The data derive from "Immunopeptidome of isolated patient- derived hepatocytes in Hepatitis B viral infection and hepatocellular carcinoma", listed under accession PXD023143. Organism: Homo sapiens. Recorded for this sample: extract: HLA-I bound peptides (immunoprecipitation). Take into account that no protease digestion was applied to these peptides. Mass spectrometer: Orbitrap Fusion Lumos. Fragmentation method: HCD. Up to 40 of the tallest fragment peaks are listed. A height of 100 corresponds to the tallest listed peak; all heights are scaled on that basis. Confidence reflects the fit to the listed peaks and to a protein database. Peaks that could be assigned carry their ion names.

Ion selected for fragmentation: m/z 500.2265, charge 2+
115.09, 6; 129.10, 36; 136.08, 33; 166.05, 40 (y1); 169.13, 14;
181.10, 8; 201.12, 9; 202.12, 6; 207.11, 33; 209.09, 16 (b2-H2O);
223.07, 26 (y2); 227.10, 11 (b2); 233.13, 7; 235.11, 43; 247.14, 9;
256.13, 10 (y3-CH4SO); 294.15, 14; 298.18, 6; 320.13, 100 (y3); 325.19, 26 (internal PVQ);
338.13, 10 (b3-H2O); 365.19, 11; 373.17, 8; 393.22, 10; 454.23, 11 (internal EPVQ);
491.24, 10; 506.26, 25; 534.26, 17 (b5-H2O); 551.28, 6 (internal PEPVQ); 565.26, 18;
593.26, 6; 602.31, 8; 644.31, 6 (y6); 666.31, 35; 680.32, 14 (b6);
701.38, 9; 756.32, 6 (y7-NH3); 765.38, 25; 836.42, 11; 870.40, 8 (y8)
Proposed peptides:
  EPEPVQPGM[Oxidation], firm
Modified residues: oxidation on M9; Chemical formula: C42H66N10O16S; Theoretical neutral mass: 998.4379 Da; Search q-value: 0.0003; Protein's organism: Homo sapiens
Probable second peptide in the scan: YAVTGDVKM[Oxidation] [z=2] - b2 235.11, y2 294.15, y3 393.22, y5 565.26, y6 666.31, y7 765.38, y8 836.42